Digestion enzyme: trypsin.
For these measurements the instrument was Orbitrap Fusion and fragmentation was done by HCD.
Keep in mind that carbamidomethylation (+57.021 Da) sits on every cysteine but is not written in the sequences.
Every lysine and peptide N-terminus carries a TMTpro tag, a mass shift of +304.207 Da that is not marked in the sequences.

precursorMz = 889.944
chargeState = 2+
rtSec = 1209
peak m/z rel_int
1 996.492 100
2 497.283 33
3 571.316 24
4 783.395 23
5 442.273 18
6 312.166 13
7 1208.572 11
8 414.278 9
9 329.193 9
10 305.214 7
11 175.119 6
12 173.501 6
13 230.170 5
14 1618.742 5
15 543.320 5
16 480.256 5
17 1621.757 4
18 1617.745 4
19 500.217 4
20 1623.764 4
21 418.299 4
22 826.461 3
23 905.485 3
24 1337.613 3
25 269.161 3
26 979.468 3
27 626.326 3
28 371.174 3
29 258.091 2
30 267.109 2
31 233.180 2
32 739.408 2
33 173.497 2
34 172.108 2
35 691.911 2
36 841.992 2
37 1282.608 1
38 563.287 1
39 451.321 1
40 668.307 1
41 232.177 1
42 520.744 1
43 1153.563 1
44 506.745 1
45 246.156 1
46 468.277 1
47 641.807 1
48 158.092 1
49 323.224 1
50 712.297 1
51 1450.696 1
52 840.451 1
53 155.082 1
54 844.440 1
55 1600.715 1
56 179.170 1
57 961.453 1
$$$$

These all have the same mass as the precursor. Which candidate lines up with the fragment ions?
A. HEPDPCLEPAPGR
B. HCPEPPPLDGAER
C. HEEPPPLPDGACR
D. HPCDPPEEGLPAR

The answer is A. Compare the matched b and y ions: 16 for A, 3 for B, 5 for C and 4 for D.

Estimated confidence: 0.99
Marked peaks: 155.082 -> internal PG, 158.092 -> y1-NH3, 175.119 -> y1, 258.091 -> internal PC, 305.214 -> whole tag, 312.166 -> y3-NH3, 329.193 -> y3, 371.174 -> internal PCL, 414.278 -> a1, 442.273 -> b1, 480.256 -> y5-NH3, 497.283 -> y5, 500.217 -> internal PCLE, 520.744 -> b6^2+, 543.320 -> a2, 571.316 -> b2, 626.326 -> y6, 641.807 -> b8^2+, 668.307 -> internal PCLEPA, 712.297 -> internal PDPCLE, 739.408 -> y7, 783.395 -> b4, 979.468 -> y9-NH3, 996.492 -> y9, 1153.563 -> b7, 1208.572 -> y11, 1282.608 -> b8, 1337.613 -> y12, 1450.696 -> b10